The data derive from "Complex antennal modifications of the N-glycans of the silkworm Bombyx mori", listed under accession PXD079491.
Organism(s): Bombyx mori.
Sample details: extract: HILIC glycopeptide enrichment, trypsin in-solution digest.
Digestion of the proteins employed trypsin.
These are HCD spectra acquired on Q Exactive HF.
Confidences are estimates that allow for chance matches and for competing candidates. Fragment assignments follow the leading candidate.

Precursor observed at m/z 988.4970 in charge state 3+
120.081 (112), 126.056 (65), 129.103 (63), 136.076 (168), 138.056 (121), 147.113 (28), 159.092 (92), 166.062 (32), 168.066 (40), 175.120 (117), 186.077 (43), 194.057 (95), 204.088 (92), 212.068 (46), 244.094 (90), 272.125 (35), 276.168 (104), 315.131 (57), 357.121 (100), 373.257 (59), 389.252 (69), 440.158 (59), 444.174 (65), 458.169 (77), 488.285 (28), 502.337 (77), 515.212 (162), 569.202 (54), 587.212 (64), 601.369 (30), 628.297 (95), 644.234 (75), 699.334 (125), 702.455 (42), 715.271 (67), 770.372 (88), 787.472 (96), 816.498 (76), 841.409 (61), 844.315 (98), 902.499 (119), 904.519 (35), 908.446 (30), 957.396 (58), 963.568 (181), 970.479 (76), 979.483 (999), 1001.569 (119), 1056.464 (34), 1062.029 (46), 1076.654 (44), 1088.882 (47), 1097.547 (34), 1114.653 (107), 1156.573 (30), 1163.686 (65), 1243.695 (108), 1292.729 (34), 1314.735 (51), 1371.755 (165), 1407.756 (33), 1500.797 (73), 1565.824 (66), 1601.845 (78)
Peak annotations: 963.568 [y8] | 515.212 [b5] | 699.334 [b7] | 175.120 [y1] | 120.081 [immonium F] | 276.168 [y2] | 628.297 [b6] | 159.092 [immonium W] | 244.094 [b2] | 770.372 [b8] | 502.337 [y4] | 816.498 [y7] | 389.252 [y3] | 1565.824 [y14] | 444.174 [b4] | 1163.686 [y10] | 841.409 [b9] | 315.131 [b3] | 1062.029 [y19 2+] | 1076.654 [y9] | 702.455 [y6] | 272.125 [internal AEA] | 1292.729 [y11] | 1097.547 [y20 2+] | 1407.756 [y12]
Interpretation: [Carbamidomethyl]-ADAEALAAAGEGQWGTDESIFNSILITR - favoured, 75% / none of these - outside chance, 25%